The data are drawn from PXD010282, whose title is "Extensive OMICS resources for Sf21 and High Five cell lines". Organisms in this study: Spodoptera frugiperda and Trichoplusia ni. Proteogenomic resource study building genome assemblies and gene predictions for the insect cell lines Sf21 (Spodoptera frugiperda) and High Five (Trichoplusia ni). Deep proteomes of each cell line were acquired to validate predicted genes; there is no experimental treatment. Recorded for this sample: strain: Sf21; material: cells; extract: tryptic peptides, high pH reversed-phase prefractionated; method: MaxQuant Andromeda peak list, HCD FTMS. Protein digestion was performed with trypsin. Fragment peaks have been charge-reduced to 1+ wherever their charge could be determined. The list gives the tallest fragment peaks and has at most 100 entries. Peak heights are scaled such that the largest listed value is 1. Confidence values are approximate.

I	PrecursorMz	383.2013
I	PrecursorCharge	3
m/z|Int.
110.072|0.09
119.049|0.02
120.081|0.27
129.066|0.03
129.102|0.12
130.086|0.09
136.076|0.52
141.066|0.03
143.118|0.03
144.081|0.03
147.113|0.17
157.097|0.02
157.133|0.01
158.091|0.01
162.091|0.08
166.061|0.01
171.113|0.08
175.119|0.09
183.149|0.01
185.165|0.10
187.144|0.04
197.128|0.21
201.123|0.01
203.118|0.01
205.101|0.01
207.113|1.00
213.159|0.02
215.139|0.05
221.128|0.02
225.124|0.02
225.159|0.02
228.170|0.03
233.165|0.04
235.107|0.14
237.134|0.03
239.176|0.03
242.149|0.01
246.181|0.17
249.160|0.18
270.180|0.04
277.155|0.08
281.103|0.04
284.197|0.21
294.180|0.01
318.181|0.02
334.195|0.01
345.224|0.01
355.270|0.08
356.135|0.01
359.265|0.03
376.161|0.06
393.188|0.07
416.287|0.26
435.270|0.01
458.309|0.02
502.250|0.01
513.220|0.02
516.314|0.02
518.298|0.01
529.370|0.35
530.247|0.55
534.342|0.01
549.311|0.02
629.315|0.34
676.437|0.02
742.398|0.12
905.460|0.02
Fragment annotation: H immonium (110.072); Y immonium (136.076); y1-NH3 (158.091); y1 (175.119); a2 (215.139); b2-H2O (225.124); y2-NH3 (376.161); y2 (393.188); y3-NH3 (513.220); y3 (530.247); y4 (629.315); y5 (742.398); y6 (905.460)
Putative peptide: ELYLVHW[Dioxidation]R (90%)
PTMs: dioxidation on W7
Elemental formula: C54H78N14O14
Explained intensity: 31%
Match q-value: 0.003
Order not fixed by the main ion series: E1-L2